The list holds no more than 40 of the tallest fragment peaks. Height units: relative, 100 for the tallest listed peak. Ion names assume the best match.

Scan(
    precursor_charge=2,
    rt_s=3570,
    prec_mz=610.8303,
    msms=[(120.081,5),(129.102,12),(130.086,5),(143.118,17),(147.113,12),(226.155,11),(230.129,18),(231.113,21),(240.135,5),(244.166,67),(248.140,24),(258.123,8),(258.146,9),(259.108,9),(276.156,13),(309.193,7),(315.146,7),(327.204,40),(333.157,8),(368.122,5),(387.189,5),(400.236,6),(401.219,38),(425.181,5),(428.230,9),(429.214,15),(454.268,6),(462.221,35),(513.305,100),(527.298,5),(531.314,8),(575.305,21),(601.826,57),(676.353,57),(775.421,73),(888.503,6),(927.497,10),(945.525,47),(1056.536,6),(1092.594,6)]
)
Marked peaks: {"y1 +K": 147.113, "y2 +E": 276.156, "y4 +GE": 462.221, "y5 +I": 575.305, "y6 +T": 676.353, "y7 +V": 775.421, "y8 +I": 888.503, "y9 +G": 945.525, "y10 +F": 1092.594, "b3 +QFG": 333.157, "y1-H2O": 129.102, "y1-NH3": 130.086, "y2-H2O": 258.146, "y3-H2O": 387.189, "b2-H2O": 258.123, "b2-NH3": 259.108, "b3-H2O": 315.146, "b4-H2O": 428.230, "b4-NH3": 429.214, "b5-H2O": 527.298, "b9-H2O": 927.497, "b10-H2O": 1056.536, "a2": 248.140, "p-H2O^2": 601.826, "imm F": 120.081}
Proposed sequence: QFGIVTIGEEK [near certain, 99%]
PTMs: none | Precursor error: +1.0 ppm | Explained intensity: 57% | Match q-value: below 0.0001 | From protein: Neuronal membrane glycoprotein M6-a (Gpm6a, P35802) | Protein positions: 179-189 | Protein's organism: Mus musculus | Measured neutral mass: 1219.646 Da | Order not shown by the fragments: G8-E9

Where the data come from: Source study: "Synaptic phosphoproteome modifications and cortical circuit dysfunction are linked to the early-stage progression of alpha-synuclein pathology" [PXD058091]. Sample: Mus musculus. Sample details: strain: C57; material: sensorimotor cortex homogenate; treatment: monomeric alpha-synuclein (control); time: 3 months post-injection; extract: phosphopeptide enrichment (PolyMAC). Enzymatic digestion was performed using trypsin. The measurements used Orbitrap Fusion Lumos as the mass spectrometer and HCD for fragmentation.